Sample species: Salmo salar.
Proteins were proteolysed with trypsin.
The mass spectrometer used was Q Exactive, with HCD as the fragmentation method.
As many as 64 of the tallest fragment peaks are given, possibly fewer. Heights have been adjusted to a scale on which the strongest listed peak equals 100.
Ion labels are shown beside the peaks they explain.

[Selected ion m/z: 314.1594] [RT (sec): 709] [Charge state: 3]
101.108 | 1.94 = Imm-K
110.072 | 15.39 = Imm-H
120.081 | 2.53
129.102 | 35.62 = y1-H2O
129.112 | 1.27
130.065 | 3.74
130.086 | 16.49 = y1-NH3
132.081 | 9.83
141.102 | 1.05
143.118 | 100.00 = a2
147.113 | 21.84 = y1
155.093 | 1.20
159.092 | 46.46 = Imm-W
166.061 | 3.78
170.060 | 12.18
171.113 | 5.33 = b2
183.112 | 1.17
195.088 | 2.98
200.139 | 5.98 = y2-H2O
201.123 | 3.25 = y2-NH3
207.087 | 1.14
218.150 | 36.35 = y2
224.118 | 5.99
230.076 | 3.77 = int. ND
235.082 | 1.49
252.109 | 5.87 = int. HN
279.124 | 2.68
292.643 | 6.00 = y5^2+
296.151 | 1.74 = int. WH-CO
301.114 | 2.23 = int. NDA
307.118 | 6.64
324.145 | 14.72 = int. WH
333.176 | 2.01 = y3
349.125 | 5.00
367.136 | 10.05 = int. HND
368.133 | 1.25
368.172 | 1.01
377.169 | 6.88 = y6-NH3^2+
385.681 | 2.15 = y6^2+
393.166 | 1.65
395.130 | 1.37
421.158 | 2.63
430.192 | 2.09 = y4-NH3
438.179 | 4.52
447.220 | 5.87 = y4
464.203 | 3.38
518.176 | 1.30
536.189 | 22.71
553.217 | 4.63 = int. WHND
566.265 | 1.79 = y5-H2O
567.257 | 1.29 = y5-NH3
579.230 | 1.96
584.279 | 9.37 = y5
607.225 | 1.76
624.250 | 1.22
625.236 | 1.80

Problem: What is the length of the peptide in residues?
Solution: 8 amino acid residues.

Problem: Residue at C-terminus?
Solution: It is lysine (K).

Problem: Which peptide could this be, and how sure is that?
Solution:
1. GIWHNDAK: 99%

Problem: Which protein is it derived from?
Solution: creatine kinase (ckm2, B5DGP0), residues 216 to 223 (other genes whose proteins hold it: 2).

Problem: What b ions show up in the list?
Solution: b2.

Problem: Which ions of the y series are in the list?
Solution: y1, y2, y3, y4, y5 and y6.

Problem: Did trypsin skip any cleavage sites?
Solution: Count: 0.